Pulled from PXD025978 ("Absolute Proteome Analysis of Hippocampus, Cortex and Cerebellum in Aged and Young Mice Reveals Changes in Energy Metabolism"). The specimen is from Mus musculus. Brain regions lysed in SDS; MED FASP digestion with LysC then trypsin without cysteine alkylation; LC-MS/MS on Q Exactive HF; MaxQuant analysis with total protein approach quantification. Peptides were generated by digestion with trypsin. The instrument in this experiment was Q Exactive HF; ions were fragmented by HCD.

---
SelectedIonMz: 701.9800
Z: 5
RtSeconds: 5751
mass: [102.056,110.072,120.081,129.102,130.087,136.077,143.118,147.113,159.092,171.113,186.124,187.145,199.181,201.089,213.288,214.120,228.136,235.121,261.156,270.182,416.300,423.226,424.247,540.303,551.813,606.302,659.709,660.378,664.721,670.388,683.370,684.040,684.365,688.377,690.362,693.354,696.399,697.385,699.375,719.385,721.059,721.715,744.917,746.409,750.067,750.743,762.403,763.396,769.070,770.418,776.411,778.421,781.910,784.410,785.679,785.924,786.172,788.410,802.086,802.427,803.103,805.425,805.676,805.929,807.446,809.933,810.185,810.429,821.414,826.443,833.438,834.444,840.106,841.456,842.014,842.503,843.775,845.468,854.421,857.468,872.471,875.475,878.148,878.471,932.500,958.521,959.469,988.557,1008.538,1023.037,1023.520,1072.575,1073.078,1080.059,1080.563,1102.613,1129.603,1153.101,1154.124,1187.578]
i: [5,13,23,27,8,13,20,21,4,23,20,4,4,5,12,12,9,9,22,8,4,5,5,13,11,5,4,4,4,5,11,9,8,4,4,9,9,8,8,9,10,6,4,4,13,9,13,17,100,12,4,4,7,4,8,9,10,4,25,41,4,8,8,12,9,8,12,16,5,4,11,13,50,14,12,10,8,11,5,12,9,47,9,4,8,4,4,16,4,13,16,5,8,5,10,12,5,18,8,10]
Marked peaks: 102.06 (imm. E), 110.07 (imm. H), 129.10 (y1-18), 130.09 (y1-17), 136.08 (imm. Y), 143.12 (a2), 147.11 (y1), 171.11 (b2), 186.12 (int NV-28), 201.09 (int AE), 214.12 (int NV), 228.14 (int IN), 235.12 (int PH), 261.16 (y2), 270.18 (b3), 540.30 (y9^2), 551.81 (b11^2), 606.30 (int PHNGSL), 721.06 (y18^3), 750.07 (y19^3), 762.40 (b8), 769.07 (y20^3), 802.09 (y21^3), 802.43 (y21^3 M+1), 840.11 (y22^3), 857.47 (b9-18), 875.48 (b9), 959.47 (y16-17^2), 988.56 (b10), 1072.58 (y18-17^2), 1073.08 (y18-17^2 M+1), 1102.61 (b11), 1153.10 (y20^2)
Suggested sequence: GLVPHNGSLINVGSLLQRAEQQDSGRLYLENK
Confidence: probable, 90%
Chemical formula: C151H249N47O49 | Precursor mass error: +5.7 ppm | Matched intensity: 54% | Source protein: Cell cycle and apoptosis regulator protein 2 (Ccar2, Q8VDP4) | Protein positions: 800-831 | Organism: Mus musculus | Precursor neutral mass: 3504.864 Da